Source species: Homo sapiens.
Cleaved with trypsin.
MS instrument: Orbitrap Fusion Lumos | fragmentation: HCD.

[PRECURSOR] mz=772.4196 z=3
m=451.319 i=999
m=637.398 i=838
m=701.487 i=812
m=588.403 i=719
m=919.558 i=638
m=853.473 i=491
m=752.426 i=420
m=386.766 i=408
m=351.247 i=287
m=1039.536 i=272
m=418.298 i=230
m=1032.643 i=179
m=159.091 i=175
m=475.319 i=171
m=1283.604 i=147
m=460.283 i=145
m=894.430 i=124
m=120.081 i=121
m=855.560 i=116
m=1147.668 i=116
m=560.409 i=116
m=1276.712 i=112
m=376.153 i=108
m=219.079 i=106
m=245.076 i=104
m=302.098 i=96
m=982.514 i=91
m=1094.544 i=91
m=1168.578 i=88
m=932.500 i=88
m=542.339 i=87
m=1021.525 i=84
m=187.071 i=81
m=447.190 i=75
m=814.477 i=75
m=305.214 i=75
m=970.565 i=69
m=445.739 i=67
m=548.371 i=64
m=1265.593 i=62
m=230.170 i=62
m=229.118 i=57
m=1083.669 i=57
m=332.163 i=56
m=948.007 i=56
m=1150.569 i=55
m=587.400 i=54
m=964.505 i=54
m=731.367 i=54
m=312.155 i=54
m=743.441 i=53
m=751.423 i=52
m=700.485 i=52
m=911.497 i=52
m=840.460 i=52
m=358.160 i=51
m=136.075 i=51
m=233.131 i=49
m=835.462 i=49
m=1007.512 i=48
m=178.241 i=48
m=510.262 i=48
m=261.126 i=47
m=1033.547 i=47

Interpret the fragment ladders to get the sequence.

Converting the precursor at m/z 772.4196 (3+) to neutral mass gives 2314.237 Da.

We read the y series from the C-terminus, starting from water plus a proton (19.018):
y1 451.319: +432.301 = K(+304.21)
y2 637.398: +186.079 = W
y3 752.426: +115.028 = D
y4 853.473: +101.047 = T
y5 982.514: +129.041 = E
y6 1039.536: +57.022 = G
y7 1168.578: +129.042 = E
y8 1283.604: +115.026 = D
Mass difference, last y ion to MH+: 1031.64 = residues left unassigned

Reading from the N-terminal end, the b series starts at a proton (1.007):
b1 418.298: +417.291 = L/I with the terminal +304.21
b2 475.319: +57.021 = G
b3 588.403: +113.084 = L/I
b4 701.487: +113.084 = L/I
b6 919.558: +218.071 = a gap that may be A + M(+15.99), or M + S (this step gives no order)
b7 1032.643: +113.085 = L/I
b8 1147.668: +115.025 = D
b9 1276.712: +129.044 = E

That gives [TMTpro]-LGLL(218.071 Da)LDEGETDWK[TMTpro]; these steps do not settle the rest. Leu and Ile weigh the same, so both are written L.

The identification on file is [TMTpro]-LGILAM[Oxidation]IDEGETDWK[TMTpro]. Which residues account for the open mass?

218.071 = AM[Oxidation] (calculated 218.073)
Total: 2314.238 Da calculated, 2314.237 Da from the precursor.

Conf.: 99%
Interpreted peaks: {"y1": 451.319, "y2": 637.398, "y3": 752.426, "y4": 853.473, "y5": 982.514, "y6": 1039.536, "y7": 1168.578, "y8": 1283.604, "b1": 418.298, "b2": 475.319, "b3": 588.403, "b4": 701.487, "b6": 919.558, "b7": 1032.643, "b8": 1147.668, "b9": 1276.712, "y4-H2O": 835.462, "y5-H2O": 964.505, "y6-H2O": 1021.525, "y7-H2O": 1150.569, "y8-H2O": 1265.593, "b6-CH4SO": 855.560, "b8-CH4SO": 1083.669, "a3": 560.409, "internal EG": 187.071, "internal AM[Oxidation]": 219.079, "internal ID": 229.118, "internal M[Oxidation]I-CO": 233.131, "internal DE": 245.076, "internal M[Oxidation]I": 261.126, "internal DEG": 302.098, "internal LAM[Oxidation]": 332.163, "internal IDE": 358.160, "internal M[Oxidation]ID": 376.153, "internal AM[Oxidation]ID": 447.190, "immonium W": 159.091, "cleaved tag": 305.214}